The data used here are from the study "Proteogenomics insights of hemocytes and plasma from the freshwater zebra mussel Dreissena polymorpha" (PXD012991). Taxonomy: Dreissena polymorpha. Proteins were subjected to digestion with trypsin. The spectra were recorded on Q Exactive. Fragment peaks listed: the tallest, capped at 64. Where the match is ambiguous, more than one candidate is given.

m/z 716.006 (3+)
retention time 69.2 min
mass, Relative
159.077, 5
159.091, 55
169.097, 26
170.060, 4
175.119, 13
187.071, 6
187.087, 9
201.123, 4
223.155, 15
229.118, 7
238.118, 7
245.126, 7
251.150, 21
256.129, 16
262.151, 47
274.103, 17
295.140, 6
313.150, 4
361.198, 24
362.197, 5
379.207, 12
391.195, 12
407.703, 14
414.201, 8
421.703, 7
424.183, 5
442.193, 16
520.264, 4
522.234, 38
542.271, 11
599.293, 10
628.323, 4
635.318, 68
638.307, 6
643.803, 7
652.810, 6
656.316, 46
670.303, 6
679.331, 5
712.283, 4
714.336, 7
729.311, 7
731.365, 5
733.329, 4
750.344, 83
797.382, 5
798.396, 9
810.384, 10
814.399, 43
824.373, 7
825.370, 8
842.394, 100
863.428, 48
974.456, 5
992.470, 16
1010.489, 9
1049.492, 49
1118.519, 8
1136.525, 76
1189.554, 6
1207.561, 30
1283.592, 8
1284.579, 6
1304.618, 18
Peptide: HLQYGGWPASGEIDIMESR
Probability: 0.99
Modifications: none
Chemical formula: C94H140N26O30S
Calculated mass: 2144.9949 Da
Explained intensity: 89%
Protein match: GH16 domain-containing protein (DPMN_188878, A0A9D4DRI8)
Position in protein: 284-302
Measured neutral mass: 2144.996 Da
Residues the ladder does not order: H1-L2
Matched peaks: 159.077 internal-AS | 159.091 Imm-W | 169.097 internal-PA | 175.119 y1 | 187.071 internal-GE | 201.123 internal-ID-CO | 223.155 a2 | 229.118 internal-ID | 238.118 internal-PAS-H2O | 245.126 y2-NH3 | 251.150 b2 | 256.129 internal-PAS | 262.151 y2 | 274.103 internal-SGE | 313.150 internal-PASG | 361.198 b3-H2O | 379.207 b3 | 391.195 y3 | 421.703 b7^2+ | 442.193 internal-PASGE | 522.234 y4 | 542.271 b4 | 599.293 b5 | 628.323 a6 | 635.318 y5 | 638.307 b6-H2O | 643.803 y12-H2O^2+ | 652.810 y12^2+ | 656.316 b6 | 750.344 y6 | 814.399 a7 | 825.370 b7-NH3 | 842.394 b7 | 863.428 y7 | 974.456 y8-H2O | 992.470 y8 | 1010.489 b9 | 1049.492 y9 | 1118.519 y10-H2O | 1136.525 y10 | 1189.554 y11-H2O | 1207.561 y11 | 1283.592 b12 | 1304.618 y12